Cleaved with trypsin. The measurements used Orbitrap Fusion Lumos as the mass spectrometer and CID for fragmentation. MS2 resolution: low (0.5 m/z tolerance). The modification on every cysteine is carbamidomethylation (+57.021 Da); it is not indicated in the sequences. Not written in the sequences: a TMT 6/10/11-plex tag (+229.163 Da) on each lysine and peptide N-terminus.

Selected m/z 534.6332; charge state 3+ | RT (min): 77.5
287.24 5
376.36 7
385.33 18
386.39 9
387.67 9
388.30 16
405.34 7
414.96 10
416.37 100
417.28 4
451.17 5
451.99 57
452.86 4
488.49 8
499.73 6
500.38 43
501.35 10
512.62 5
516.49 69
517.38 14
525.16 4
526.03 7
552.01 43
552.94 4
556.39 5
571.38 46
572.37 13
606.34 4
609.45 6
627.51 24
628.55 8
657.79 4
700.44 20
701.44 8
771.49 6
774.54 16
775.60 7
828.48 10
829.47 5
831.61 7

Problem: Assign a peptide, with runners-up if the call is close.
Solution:
1) AAIAAFGAEADPLR, confident

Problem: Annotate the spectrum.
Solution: y3 385.33 | y8++ 414.96 | b7++ 416.37 | b8++ 451.99 | y9++ 488.49 | y4 500.38 | y4 M+1 501.35 | b9++ 516.49 | b10++ 552.01 | b4 556.39 | y5 571.38 | y5 M+1 572.37 | b5 627.51 | b5 M+1 628.55 | y6 700.44 | y6 M+1 701.44 | y7 771.49 | b6 774.54 | b6 M+1 775.60 | y8 828.48 | y8 M+1 829.47 | b7 831.61

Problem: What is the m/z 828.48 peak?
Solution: The ion observed at m/z 828.48 is y8. It represents the last 8 residues (GAEADPLR), charge 1+.